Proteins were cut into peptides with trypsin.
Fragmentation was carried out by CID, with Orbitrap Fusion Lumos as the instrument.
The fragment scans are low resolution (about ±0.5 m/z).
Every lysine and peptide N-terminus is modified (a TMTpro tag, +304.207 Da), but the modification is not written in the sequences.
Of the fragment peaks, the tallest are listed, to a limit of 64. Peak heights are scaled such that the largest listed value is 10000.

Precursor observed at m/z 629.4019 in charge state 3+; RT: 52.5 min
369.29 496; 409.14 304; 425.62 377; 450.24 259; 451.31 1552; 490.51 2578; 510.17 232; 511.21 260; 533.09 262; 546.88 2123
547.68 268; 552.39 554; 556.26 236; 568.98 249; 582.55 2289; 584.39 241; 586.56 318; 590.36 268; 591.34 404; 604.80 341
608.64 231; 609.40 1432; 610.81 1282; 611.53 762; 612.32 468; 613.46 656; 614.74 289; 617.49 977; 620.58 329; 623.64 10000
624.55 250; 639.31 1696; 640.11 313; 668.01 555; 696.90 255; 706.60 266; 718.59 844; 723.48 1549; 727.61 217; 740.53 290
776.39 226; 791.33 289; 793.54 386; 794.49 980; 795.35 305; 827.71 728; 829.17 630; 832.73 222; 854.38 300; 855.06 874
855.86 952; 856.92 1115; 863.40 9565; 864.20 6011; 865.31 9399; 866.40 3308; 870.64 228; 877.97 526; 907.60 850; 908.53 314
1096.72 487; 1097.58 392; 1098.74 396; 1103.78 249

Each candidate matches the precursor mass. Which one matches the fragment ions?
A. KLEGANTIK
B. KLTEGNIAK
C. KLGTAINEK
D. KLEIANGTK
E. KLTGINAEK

Candidate D: KLEIANGTK.

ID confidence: 99%
Assigned peaks:
* 451.31 = y1
* 490.51 = b3++
* 546.88 = b4++
* 552.39 = y2
* 582.55 = b5++
* 609.40 = y3
* 623.64 = prec-H2O+++
* 639.31 = b6++
* 668.01 = b7++
* 718.59 = b8++
* 723.48 = y4
* 794.49 = y5
* 795.35 = y5 M+1
* 907.60 = y6
* 908.53 = y6 M+1